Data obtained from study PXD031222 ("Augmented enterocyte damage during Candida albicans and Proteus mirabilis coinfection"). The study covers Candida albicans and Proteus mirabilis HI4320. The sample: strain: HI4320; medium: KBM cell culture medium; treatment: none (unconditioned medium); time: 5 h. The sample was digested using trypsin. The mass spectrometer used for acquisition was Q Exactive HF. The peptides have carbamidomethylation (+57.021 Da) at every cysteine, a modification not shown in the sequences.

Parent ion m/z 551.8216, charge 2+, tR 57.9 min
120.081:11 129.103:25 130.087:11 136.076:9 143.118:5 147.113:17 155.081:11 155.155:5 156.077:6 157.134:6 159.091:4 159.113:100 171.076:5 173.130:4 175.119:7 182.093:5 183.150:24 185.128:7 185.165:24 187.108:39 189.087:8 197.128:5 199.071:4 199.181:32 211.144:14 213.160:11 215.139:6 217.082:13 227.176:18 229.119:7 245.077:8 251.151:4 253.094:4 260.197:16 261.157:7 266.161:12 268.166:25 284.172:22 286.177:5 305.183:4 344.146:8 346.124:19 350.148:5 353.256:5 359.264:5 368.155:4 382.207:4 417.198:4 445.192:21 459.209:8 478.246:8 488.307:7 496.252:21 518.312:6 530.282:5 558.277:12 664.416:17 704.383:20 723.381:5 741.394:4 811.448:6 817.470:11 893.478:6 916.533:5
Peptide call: SVVITDEVIK
Certainty: almost certain
PTMs: none
Elemental formula: C49H87N11O17
Calculated mass: 1101.6281 Da
Precursor mass error: +0.5 ppm
Bond coverage: 7 of 9
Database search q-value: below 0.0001
Source protein: Acetate kinase (ackA, B4EZD9)
Neutral mass: 1101.629 Da
Residues the ladder does not order: S1-V2, T5-D6
Fragment assignments: [(129.103, "y1-H2O"), (130.087, "y1-NH3"), (147.113, "y1"), (159.113, "a2"), (187.108, "b2"), (260.197, "y2"), (268.166, "b3-H2O"), (286.177, "b3"), (344.146, "int DEV"), (346.124, "int TDE"), (359.264, "y3"), (445.192, "int TDEV"), (459.209, "int ITDE"), (488.307, "y4"), (704.383, "y6"), (817.470, "y7"), (916.533, "y8")]